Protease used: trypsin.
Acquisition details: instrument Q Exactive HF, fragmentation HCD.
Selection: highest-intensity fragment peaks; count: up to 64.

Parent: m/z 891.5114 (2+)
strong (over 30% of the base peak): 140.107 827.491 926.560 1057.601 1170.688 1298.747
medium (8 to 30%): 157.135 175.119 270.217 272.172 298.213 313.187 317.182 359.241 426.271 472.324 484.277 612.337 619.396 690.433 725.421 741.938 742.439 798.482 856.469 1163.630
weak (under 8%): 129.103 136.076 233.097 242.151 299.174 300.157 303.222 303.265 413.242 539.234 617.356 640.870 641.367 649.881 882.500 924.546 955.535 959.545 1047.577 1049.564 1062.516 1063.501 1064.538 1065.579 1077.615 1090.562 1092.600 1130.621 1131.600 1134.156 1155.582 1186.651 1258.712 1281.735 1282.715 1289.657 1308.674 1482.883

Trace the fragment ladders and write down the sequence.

At charge 2+, a precursor m/z of 891.5114 gives a neutral mass of 1781.008 Da.

The y-ion series, read from the C-terminus, with a start of 19.018 (water plus a proton):
y1 175.119: +156.101 = R
y? 359.241: +184.122 = maybe A + L/I; order not shown
y? 472.324: +113.083 = L/I
y? 619.396: +147.072 = F
y? 690.433: +71.037 = A
y? 827.491: +137.058 = H
y? 926.560: +99.069 = V
y? 1057.601: +131.041 = M
y? 1170.688: +113.087 = L/I
y? 1298.747: +128.059 = Q
y? 1482.883: +184.136 = maybe A + L/I; order not shown
Final y -> MH+: 299.13 = unidentified residues

b series, N-terminal end first, starting from the mass of a proton (1.007):
b? 300.157: +299.150 = maybe L/I + W; order not shown
b? 484.277: +184.120 = maybe A + L/I; order not shown
b? 612.337: +128.060 = Q
b? 725.421: +113.084 = L/I
b? 856.469: +131.048 = M
b? 955.535: +99.066 = V
b? 1092.600: +137.065 = H
b? 1163.630: +71.030 = A

Reading, N- to C-terminus: <gap 299.150><gap 184.120>QLMVHAFL<gap 184.122>R (unresolved stretches are given as masses). L stands for leucine or isoleucine, which have the same mass.

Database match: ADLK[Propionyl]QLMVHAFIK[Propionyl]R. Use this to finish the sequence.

299.150 = ADL (calculated 299.148)
184.120 = K[Propionyl] (calculated 184.121)
184.122 = K[Propionyl] (calculated 184.121)
Whole peptide: calculated 1781.002 Da, measured 1781.008.

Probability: 0.90
Peaks accounted for: y1 = 175.12 | y2 = 359.24 | y3 = 472.32 | y4 = 619.40 | y5 = 690.43 | y6 = 827.49 | y7 = 926.56 | y8 = 1057.60 | y9 = 1170.69 | y10 = 1298.75 | y10++ = 649.88 | y11 = 1482.88 | y11++ = 741.94 | y12++ = 798.48 | b3 = 300.16 | b4 = 484.28 | b5 = 612.34 | b6 = 725.42 | b7 = 856.47 | b8 = 955.54 | b9 = 1092.60 | b10 = 1163.63 | y10-NH3 = 1281.74 | y10-NH3++ = 641.37 | prec-H2O++ = 882.50 | QL internal = 242.15 | LK[Propionyl]-CO internal = 270.22 | LK[Propionyl] internal = 298.21 | K[Propionyl]Q internal = 313.19 | DLK[Propionyl] internal = 413.24 | LK[Propionyl]Q internal = 426.27 | y11++ iso1 = 742.44